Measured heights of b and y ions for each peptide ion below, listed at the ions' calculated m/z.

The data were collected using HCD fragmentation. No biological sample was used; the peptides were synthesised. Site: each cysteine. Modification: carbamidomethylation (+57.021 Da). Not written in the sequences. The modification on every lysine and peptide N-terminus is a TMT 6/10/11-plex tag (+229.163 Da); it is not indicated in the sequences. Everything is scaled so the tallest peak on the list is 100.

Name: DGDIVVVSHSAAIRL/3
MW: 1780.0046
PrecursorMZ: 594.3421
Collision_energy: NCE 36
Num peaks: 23
132.102 6 y1
288.203 3 y2
345.197 3 b1
384.230 15 y7++
401.287 3 y3
402.219 2 b2
427.746 11 y8++
472.324 4 y4
477.280 5 y9++
517.246 49 b3
543.361 21 y5
576.348 3 y11++
619.833 3 b10++
630.330 59 b4
630.393 31 y6
729.398 100 b5
767.452 30 y7
828.466 49 b6
854.484 49 y8
927.535 14 b7
953.553 22 y9
1014.567 10 b8
1052.621 10 y10

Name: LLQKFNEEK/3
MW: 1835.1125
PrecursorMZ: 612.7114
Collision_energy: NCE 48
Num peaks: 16
343.254 100 b1
376.276 40 y1
456.338 42 b2
471.331 7 b4++
505.318 20 y2
544.865 2 b5++
584.397 24 b3
601.887 4 b6++
626.869 2 y6++
634.361 8 y3
666.408 1 b7++
690.898 2 y7++
730.929 1 b8++
747.440 3 y8++
748.404 13 y4
895.472 13 y5

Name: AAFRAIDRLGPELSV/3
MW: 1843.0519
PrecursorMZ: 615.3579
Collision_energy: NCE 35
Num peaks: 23
118.086 17 y1
205.118 57 y2
301.207 7 b1
318.202 4 y3
338.211 54 b4++
372.244 9 b2
373.729 9 b5++
430.271 6 b6++
487.785 100 b7++
519.313 9 b3
544.298 6 y5
565.835 15 b8++
650.888 6 b10++
699.414 6 b11++
763.936 22 b12++
772.433 7 y14++
820.478 9 b13++
863.994 6 b14++
870.504 46 y8
974.562 4 b7
985.531 6 y9
1098.615 4 y10
1169.652 19 y11

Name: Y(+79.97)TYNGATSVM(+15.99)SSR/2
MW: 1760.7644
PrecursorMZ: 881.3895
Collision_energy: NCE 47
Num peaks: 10
175.119 100 y1
262.151 73 y2
349.183 40 y3
473.200 92 b1
574.248 54 b2
737.311 30 b3
851.354 37 b4
908.375 42 b5
979.412 15 b6
1080.460 4 b7

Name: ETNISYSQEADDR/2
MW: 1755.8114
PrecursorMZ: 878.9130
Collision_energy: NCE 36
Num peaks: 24
175.119 62 y1
290.146 100 y2
359.213 34 b1
405.173 6 y3
460.260 15 b2
476.210 17 y4
574.303 35 b3
605.253 5 y5
687.387 27 b4
733.311 3 y6
774.419 28 b5
820.343 10 y7
937.483 17 b6
983.406 8 y8
1024.515 12 b7
1070.438 28 y9
1152.573 8 b8
1183.523 9 y10
1281.616 12 b9
1297.566 12 y11
1352.653 3 b10
1398.613 24 y12
1467.680 22 b11
1582.707 17 b12

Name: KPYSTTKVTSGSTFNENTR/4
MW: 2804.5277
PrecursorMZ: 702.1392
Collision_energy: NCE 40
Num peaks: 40
175.119 75 y1
276.167 14 y2
294.218 93 b1++
390.210 50 y3
424.276 20 b3++
467.792 19 b4++
498.648 26 b7+++
518.316 15 b5++
519.252 18 y4
531.671 14 b8+++
565.353 23 b9+++
568.839 13 b6++
587.428 69 b1
594.364 17 b10+++
613.371 20 b11+++
633.295 32 y5
642.382 33 b12+++
676.064 28 b13+++
747.468 17 b7++
763.102 17 b15+++
780.363 27 y6
835.439 13 y13++
847.544 12 b3
877.813 11 b18+++
881.411 25 y7
885.963 14 y14++
919.553 9 b11++
934.576 7 b4
936.487 20 y15++
963.069 11 b12++
968.443 21 y8
980.003 29 y16++
1013.593 11 b13++
1025.465 50 y9
1061.534 19 y17++
1110.061 100 y18++
1112.497 58 y10
1136.672 8 b6
1213.544 96 y11
1312.613 45 y12

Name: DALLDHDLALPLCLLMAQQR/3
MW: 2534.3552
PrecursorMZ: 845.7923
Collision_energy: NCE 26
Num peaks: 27
175.119 1 y1
431.236 2 y3
447.748 3 b6++
502.273 4 y4
505.261 27 b7++
561.803 31 b8++
597.322 100 b9++
615.328 15 y10++
633.314 5 y5
653.864 45 b10++
671.870 4 y11++
702.390 2 b11++
746.398 5 y6
757.429 4 b5
758.932 4 b12++
838.948 2 b13++
859.482 3 y7
895.490 4 b14++
952.032 3 b15++
1017.552 1 b16++
1019.513 4 y8
1132.597 1 y9
1193.636 2 b9
1229.649 38 y10
1306.720 6 b10
1342.733 4 y11
1413.771 3 y12

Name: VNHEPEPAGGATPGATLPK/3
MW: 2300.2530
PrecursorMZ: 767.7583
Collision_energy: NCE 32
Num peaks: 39
237.168 2 y2++
290.674 1 b3++
329.239 2 b1
355.195 6 b4++
376.276 6 y1
403.722 3 b5++
443.282 4 b2
456.789 17 y7++
468.243 21 b6++
473.328 100 y2
507.313 5 y8++
516.769 7 b7++
552.288 10 b8++
580.340 9 b3
580.799 7 b9++
586.413 12 y3
609.309 24 b10++
644.828 27 b11++
683.898 4 y13++
687.460 13 y4
695.352 15 b12++
709.383 40 b4
758.497 5 y5
772.389 3 b14++
796.946 1 y15++
806.436 1 b5
807.907 2 b15++
815.519 9 y6
858.431 1 b16++
912.572 47 y7
935.478 23 b6
1013.619 4 y8
1103.568 2 b8
1141.678 1 y10
1160.590 2 b9
1198.699 2 y11
1217.611 2 b10
1288.648 5 b11
1389.696 6 b12

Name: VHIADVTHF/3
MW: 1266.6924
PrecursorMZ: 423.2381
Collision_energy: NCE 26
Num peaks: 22
166.086 5 y1
233.652 18 b2++
290.194 10 b3++
303.145 19 y2
325.713 7 b4++
329.239 16 b1
383.226 26 b5++
401.708 1 y7++
404.193 7 y3
432.761 7 b6++
466.298 100 b2
483.285 6 b7++
503.261 5 y4
551.814 2 b8++
579.382 4 b3
618.288 18 y5
650.419 2 b4
689.325 37 y6
765.446 5 b5
802.409 4 y7
864.514 2 b6
965.562 3 b7

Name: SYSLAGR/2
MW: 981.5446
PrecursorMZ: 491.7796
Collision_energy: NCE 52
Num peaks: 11
175.119 93 y1
232.140 23 y2
303.178 19 y3
317.202 89 b1
416.262 12 y4
480.266 75 b2
503.294 11 y5
567.298 100 b3
666.357 6 y6
680.382 9 b4
808.440 3 b6